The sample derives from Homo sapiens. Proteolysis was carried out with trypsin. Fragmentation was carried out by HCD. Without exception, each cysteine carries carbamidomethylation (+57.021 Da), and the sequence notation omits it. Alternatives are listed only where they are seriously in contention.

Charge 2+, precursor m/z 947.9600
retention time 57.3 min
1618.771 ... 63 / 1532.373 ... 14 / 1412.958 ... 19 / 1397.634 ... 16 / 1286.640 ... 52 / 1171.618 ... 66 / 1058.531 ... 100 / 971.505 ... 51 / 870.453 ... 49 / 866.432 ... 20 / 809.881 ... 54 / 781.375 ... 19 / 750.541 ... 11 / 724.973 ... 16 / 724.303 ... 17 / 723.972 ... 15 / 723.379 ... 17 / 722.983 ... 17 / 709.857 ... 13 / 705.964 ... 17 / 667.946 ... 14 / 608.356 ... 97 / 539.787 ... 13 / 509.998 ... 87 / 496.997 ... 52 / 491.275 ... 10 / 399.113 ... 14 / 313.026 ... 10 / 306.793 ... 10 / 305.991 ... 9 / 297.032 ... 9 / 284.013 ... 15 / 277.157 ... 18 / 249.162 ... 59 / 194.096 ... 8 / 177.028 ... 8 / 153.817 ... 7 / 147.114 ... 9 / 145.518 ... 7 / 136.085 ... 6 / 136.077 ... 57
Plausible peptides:
#1 YLGGSMDLSTFDFRTGK (confident, 99%)
PTMs: none | Molecular formula: C84H127N21O27S | Error: +6.5 ppm | Bonds covered: 11 of 16 | Organism: Homo sapiens | Neutral mass: 1893.905 Da | Order taken from the database: G4-M6, F13-G16
Annotation:
ion	m/z
y1	147.114
y5	608.356
y6	723.379
y7	870.453
y8	971.505
y9	1058.531
y10	1171.618
y11	1286.640
y14²⁺	781.375
y15	1618.771
y15²⁺	809.881
y16²⁺	866.432
b2	277.157
b7	724.303
a2	249.162
Imm-Y	136.077